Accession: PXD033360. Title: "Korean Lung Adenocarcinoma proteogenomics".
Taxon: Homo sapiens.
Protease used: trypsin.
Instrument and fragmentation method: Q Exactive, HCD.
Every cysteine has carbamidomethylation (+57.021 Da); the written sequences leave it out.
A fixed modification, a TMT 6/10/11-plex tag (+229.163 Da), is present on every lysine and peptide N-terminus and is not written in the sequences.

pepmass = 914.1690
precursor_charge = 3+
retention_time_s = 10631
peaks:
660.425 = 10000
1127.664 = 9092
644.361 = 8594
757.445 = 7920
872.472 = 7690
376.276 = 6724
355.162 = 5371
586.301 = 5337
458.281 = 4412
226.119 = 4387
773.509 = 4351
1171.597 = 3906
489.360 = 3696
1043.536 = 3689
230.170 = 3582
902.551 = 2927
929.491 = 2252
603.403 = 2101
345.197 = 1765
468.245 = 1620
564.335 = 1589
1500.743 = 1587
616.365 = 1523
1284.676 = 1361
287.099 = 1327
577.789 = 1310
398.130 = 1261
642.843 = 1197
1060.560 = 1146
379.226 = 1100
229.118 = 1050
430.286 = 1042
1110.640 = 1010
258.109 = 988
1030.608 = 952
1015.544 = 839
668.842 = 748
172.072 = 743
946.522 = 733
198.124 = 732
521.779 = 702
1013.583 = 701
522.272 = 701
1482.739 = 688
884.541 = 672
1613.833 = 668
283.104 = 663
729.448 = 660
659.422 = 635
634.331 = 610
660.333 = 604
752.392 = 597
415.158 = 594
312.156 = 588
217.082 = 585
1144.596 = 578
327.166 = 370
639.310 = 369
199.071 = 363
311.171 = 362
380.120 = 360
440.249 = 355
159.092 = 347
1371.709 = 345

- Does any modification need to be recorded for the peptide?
  Modifications to report: none.

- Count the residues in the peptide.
  The peptide is 20 residues long.

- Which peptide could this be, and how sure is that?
  1. DLWLDGNQLSELPQEIGNLK: firm, 99%

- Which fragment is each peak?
  660.425 -> y4, 1127.664 -> y8, 644.361 -> b3, 757.445 -> b4, 872.472 -> b5, 376.276 -> y1, 355.162 -> internal PQE, 458.281 -> b2, 226.119 -> internal PQ, 773.509 -> y5, 1171.597 -> b8, 489.360 -> y2, 1043.536 -> b7, 230.170 -> intact tag, 902.551 -> y6, 929.491 -> b6, 603.403 -> y3, 345.197 -> b1, 468.245 -> internal ELPQ, 564.335 -> y8^2, 1500.743 -> b11, 616.365 -> a3, 1284.676 -> b9, 287.099 -> internal DGN, 229.118 -> internal LD, 430.286 -> a2, 1110.640 -> y8-17, 258.109 -> internal QE, 1030.608 -> y7, 1015.544 -> a7, 172.072 -> internal GN, 198.124 -> internal PQ-28, 1013.583 -> y7-17, 1482.739 -> b11-18, 884.541 -> y6-18, 1613.833 -> b12, 729.448 -> a4, 415.158 -> internal DGNQ, 217.082 -> internal SE, 639.310 -> internal PQEIGN, 199.071 -> internal SE-18, 159.092 -> immonium W, 1371.709 -> b10

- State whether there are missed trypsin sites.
  No, none.